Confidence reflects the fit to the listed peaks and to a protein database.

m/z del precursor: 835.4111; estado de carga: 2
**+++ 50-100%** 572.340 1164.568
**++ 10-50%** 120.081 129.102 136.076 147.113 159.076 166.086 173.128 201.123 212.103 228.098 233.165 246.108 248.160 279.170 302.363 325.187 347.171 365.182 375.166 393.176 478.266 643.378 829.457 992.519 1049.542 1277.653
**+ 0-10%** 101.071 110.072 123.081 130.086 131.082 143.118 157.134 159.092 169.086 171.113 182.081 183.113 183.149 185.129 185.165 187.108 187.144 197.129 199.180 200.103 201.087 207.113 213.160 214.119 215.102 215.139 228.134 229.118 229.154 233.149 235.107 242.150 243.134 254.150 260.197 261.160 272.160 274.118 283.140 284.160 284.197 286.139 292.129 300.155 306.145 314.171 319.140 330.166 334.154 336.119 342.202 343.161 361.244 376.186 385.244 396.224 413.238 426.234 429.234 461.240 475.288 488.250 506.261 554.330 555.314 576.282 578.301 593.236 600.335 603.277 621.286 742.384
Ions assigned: {"y1": 147.113, "y2": 248.160, "y3": 361.244, "y4": 475.288, "y5": 572.340, "y6": 643.378, "y7": 829.457, "y8": 992.519, "y9": 1049.542, "y10": 1164.568, "y11": 1277.653, "b2": 159.076, "b3": 246.108, "b4": 393.176, "b5": 506.261, "b6": 621.286, "y1-H2O": 129.102, "y1-NH3": 130.086, "y5-H2O": 554.330, "y5-NH3": 555.314, "b3-H2O": 228.098, "b4-H2O": 375.166, "b5-H2O": 488.250, "b6-H2O": 603.277, "a2": 131.082, "a4": 365.182, "a5": 478.266, "IT-CO internal": 187.144, "IT-H2O internal": 197.129, "ID-CO internal": 201.123, "SF-CO internal": 207.113, "PN internal": 212.103, "IT internal": 215.139, "NI internal": 228.134, "ID internal": 229.118, "FI-CO internal": 233.165, "SF internal": 235.107, "FI internal": 261.160, "GSF-H2O internal": 274.118, "APN internal": 283.140, "IDG internal": 286.139, "GSF internal": 292.129, "PNI internal": 325.187, "DGY internal": 336.119, "FID internal": 376.186, "APNI internal": 396.224, "PNIT internal": 426.234, "imm(F)": 120.081, "imm(Y)": 136.076, "imm(W)": 159.092}
Rank 1: TGSFIDGYWAPNITK
Posterior probability: 90%
Modified residues: none
Calculated monoisotopic mass: 1668.8148 Da
Precursor mass error: -4.3 ppm
Backbone bonds with an ion: 13 of 14
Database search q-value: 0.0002
Measured neutral mass: 1668.808 Da
Order taken from the database: T1-G2

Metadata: The sample under study is from Legionella pneumophila. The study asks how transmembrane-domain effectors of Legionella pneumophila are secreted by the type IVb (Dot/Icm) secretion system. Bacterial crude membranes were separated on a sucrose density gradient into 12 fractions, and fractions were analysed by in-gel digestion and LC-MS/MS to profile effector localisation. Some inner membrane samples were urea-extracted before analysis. Digestion was done with trypsin. Instrument used: Q Exactive. Fragmentation used: HCD.